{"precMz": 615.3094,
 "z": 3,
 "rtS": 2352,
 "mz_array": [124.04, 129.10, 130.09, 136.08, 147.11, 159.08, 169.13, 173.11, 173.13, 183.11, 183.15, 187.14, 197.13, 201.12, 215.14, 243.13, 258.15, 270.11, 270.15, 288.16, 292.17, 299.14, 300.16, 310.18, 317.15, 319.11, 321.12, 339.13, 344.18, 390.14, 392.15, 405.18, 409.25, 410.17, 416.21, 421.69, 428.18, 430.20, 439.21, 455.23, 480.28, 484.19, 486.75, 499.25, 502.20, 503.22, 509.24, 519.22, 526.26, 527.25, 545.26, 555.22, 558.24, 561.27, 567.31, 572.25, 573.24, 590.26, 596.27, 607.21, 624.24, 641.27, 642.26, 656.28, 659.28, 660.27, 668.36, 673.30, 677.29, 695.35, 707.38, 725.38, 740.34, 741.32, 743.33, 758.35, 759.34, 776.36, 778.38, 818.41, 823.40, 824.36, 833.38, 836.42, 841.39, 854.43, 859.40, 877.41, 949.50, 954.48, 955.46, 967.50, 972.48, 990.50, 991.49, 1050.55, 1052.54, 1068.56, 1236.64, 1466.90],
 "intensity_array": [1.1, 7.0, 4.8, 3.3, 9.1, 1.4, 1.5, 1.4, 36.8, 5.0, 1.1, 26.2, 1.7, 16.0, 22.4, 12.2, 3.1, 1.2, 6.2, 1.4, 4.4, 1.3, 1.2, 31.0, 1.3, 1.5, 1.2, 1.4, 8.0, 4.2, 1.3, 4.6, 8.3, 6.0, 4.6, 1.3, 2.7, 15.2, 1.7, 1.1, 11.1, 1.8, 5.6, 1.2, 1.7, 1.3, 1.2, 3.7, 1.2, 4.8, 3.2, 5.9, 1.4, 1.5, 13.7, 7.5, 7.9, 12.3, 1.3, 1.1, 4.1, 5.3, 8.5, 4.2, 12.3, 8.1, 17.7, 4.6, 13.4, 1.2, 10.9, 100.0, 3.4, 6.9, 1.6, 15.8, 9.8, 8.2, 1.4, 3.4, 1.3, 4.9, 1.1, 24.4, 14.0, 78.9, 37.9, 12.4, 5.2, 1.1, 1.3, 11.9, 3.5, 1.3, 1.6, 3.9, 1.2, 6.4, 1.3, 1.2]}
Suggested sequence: SLGM(+15.99)NASVTIEGTSAVYK (prob. 99%)
Elemental formula: C78H130N20O29S; Monoisotopic mass: 1842.9033 Da; Precursor mass error: +1.6 ppm; Bonds covered: 16 of 17; Species: Homo sapiens; Residues the ladder does not order: S1-L2
Explained peaks: 725.38 (y7), 854.43 (y8), 859.40 (b9-H2O), 173.13 (a2), 310.18 (y2), 187.14 (int TI-CO), 836.42 (y8-H2O), 215.14 (int TI), 668.36 (y6), 201.12 (b2), 758.35 (b8-H2O), 567.31 (y5), 677.29 (b7), 877.41 (b9), 590.26 (b6), 659.28 (b7-H2O), 243.13 (int IE), 480.28 (y4), 707.38 (y7-H2O), 759.34 (b8-NH3), 147.11 (y1), 409.25 (y3), 776.36 (b8), 660.27 (b7-NH3), 344.18 (int TIE), 573.24 (b6-NH3), 572.25 (b6-H2O), 129.10 (y1-H2O), 1068.56 (y10), 270.15 (int SVT-H2O), 949.50 (y9-H2O), 183.11 (b2-H2O), 130.09 (y1-NH3), 405.18 (b4), 292.17 (y2-H2O), 390.14 (int GM(+15.99)NA), 1050.55 (y10-H2O), 519.22 (b5), 972.48 (b10-H2O), 136.08 (imm. Y), 258.15 (b3), 502.20 (b5-NH3), 197.13 (int TI-H2O), 319.11 (int GM(+15.99)N), 288.16 (int SVT), 159.08 (int AS), 990.50 (b10), 317.15 (int GTSA), 526.26 (b6-CH4SO), 300.16 (int IEG), 455.23 (b5-CH4SO)

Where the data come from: Sample species: Homo sapiens. Protein cleavage by trypsin. Fragmented using HCD.